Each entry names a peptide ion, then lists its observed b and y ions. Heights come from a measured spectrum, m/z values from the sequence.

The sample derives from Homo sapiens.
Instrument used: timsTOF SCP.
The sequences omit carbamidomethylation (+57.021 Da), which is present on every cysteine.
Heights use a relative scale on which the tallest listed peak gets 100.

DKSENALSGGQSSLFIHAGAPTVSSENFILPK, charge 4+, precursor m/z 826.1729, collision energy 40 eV
567.314: 100% (y10++)
357.250: 94% (y3+)
617.402: 61% (y5+)
244.166: 56% (y2+)
470.334: 49% (y4+)
645.284: 44% (b6+)
1034.552: 43% (y9+)
731.445: 37% (y6+)
1174.533: 23% (b12+)

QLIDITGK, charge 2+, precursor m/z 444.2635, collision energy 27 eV
646.377: 100% (y6+)
305.182: 82% (y3+)
533.293: 81% (y5+)
418.266: 79% (y4+)
355.234: 32% (b3+)
470.261: 26% (b4+)
759.461: 22% (y7+)
204.134: 19% (y2+)

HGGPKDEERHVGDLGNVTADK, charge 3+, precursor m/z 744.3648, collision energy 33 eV
755.884: 100% (y14++)
1047.514: 80% (y20++)
985.477: 70% (b19++)
764.369: 64% (b14++)
707.827: 61% (b13++)
252.109: 56% (b3+)
1019.003: 55% (y19++)
792.879: 50% (b15++)
533.293: 48% (y5+)
849.901: 48% (b16++)
1042.991: 45% (b20++)
817.441: 43% (y8+)
820.405: 42% (y15++)
877.919: 41% (y16++)
434.225: 40% (y4+)
691.363: 38% (y13++)
333.177: 34% (y3+)
1006.470: 27% (b9+)
949.959: 23% (b18++)
899.435: 23% (b17++)
721.326: 7% (b7+)

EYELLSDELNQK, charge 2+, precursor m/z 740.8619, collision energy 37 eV
422.156: 100% (b3+)
833.400: 96% (y7+)
946.484: 83% (y8+)
535.240: 81% (b4+)
648.324: 66% (b5+)
389.214: 55% (y3+)
746.368: 53% (y6+)
275.171: 53% (y2+)
631.341: 40% (y5+)
502.298: 37% (y4+)
293.113: 31% (b2+)
735.356: 27% (b6+)
1059.568: 23% (y9+)
1188.611: 10% (y10+)

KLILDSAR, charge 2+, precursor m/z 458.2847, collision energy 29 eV
674.383: 100% (y6+)
561.299: 73% (y5+)
787.467: 51% (y7+)
333.188: 33% (y3+)
355.270: 21% (b3+)
583.381: 21% (b5+)
448.215: 20% (y4+)
468.354: 16% (b4+)
246.156: 15% (y2+)
242.186: 13% (b2+)

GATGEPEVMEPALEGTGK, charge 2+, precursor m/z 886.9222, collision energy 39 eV
416.178: 100% (b5+)
491.246: 62% (y5+)
675.367: 57% (y7+)
772.420: 56% (y8+)
901.463: 45% (y9+)
362.203: 40% (y4+)
1001.424: 38% (b10+)
872.382: 33% (b9+)
1543.731: 27% (y15+)
1131.571: 24% (y11+)
642.273: 24% (b7+)
741.341: 23% (b8+)
513.230: 22% (b6+)
1032.503: 13% (y10+)

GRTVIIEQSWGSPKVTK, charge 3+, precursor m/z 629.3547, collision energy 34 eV
527.330: 100% (b5+)
449.261: 94% (b8++)
492.777: 90% (b9++)
495.274: 84% (y9++)
716.430: 68% (y7+)
902.509: 65% (y8+)
640.414: 65% (b6+)
769.457: 58% (b7+)
989.541: 58% (y9+)
414.246: 54% (b4+)
870.476: 49% (b16++)
984.547: 41% (b9+)
897.515: 33% (b8+)
659.409: 21% (y6+)
1117.600: 20% (y10+)

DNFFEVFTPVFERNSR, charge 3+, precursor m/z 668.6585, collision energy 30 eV
553.291: 100% (y9++)
626.825: 65% (y10++)
676.359: 44% (y11++)
740.881: 30% (y12++)
230.077: 16% (b2+)
814.415: 14% (y13++)
653.257: 5% (b5+)

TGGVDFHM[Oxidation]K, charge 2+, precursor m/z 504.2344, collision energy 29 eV
693.302: 100% (y5+)
294.148: 86% (y2+)
578.276: 64% (y4+)
792.371: 58% (y6+)
714.321: 50% (b7+)
849.392: 44% (y7+)
430.193: 38% (b5+)
906.414: 38% (y8+)
431.207: 29% (y3+)

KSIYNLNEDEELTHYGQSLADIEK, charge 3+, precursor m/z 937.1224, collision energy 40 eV
1153.550: 100% (b20++)
924.437: 99% (y16++)
603.786: 97% (b10++)
775.373: 83% (b13++)
1123.563: 78% (y10+)
1017.974: 74% (b17++)
1061.490: 73% (b18++)
1335.606: 70% (b11+)
775.420: 55% (y7+)
389.239: 54% (y3+)
504.266: 45% (y4+)
960.500: 25% (y9+)